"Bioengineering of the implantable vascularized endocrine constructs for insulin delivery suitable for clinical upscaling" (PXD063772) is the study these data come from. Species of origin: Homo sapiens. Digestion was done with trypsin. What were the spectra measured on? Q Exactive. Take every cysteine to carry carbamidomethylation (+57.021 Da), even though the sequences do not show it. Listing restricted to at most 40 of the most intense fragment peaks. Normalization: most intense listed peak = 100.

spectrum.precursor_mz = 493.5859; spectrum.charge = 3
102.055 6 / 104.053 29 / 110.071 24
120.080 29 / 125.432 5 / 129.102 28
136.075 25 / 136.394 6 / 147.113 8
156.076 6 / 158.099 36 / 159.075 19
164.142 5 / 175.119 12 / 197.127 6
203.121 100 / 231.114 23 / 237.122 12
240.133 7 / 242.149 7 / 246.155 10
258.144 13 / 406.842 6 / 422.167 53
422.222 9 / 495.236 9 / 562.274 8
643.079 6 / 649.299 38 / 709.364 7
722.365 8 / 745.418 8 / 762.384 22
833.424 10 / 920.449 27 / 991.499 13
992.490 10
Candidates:
#1 MVTGVASALSSRYH: 99%
Modified residues: none | Molecular formula: C63H103N19O20S | Mass error: +0.8 ppm | Intensity explained: 56% | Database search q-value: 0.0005 | From protein: Hemoglobin subunit gamma-2 (HBG2, P69892) | Taxon: Homo sapiens | Observed mass: 1477.736 Da
Matched peaks:
imm. M 104.05
imm. H 110.07
imm. Y 136.08
y1 156.08
internal TG 159.08
a2 203.12
b2 231.11
internal VTG-H2O 240.13
internal VTG 258.14
y4 562.27
y5 649.30
y6 762.38
y7 833.42
y8 920.45
y9 991.50